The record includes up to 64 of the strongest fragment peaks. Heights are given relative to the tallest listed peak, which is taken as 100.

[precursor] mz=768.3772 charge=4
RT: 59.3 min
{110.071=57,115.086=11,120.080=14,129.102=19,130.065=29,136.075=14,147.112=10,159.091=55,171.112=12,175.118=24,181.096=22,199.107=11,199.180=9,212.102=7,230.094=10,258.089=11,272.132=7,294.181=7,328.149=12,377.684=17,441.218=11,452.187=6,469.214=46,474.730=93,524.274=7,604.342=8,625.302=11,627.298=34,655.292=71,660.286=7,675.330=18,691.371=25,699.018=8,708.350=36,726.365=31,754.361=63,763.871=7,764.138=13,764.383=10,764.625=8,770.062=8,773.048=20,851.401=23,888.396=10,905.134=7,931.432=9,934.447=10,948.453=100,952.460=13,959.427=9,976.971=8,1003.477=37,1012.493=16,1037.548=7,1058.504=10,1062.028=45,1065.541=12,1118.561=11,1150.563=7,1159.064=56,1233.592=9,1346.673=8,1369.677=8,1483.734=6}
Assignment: RN[-17.0265]SQWVPTLPNSSHHLDAVPC[+57.0215]STTINR (0.50); alternatively RNSQ[-17.0265]WVPTLPNSSHHLDAVPC[+57.0215]STTINR (0.20)
The site of the modification is ambiguous.
Neutral mass: 3069.480 Da
Fragment ions for the leading candidate:
175.118: y1
604.342: y5
691.371: y6
948.453: y8
474.730: y8^2+
1118.561: y10
1233.592: y11
1346.673: y12
1483.734: y13
1003.477: y18^2+
1159.064: y21^2+
773.048: y21^3+
469.214: b4
655.292: b5
328.149: b5^2+
754.361: b6
377.684: b6^2+
952.460: b8
1065.541: b9
976.971: b17^2+
1012.493: b18^2+
675.330: b18^3+
1062.028: b19^2+
708.350: b19^3+
272.132: y2-17
931.432: y8-17
1150.563: y21-17^2+
452.187: b4-17
934.447: b8-18
441.218: a4
627.298: a5
726.365: a6
1037.548: a9
763.871: parent-18^4+
171.112: internal AV
181.096: internal PT-18
199.107: internal PT
212.102: internal PN
230.094: internal PC[+57.0215]-28
258.089: internal PC[+57.0215]
660.286: internal PNSSHH
110.071: immonium H
159.091: immonium W

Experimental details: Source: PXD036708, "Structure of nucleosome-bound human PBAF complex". The sample derives from Homo sapiens. Digestion enzyme: trypsin. Peptides were fragmented with HCD and the spectra were recorded on Q Exactive.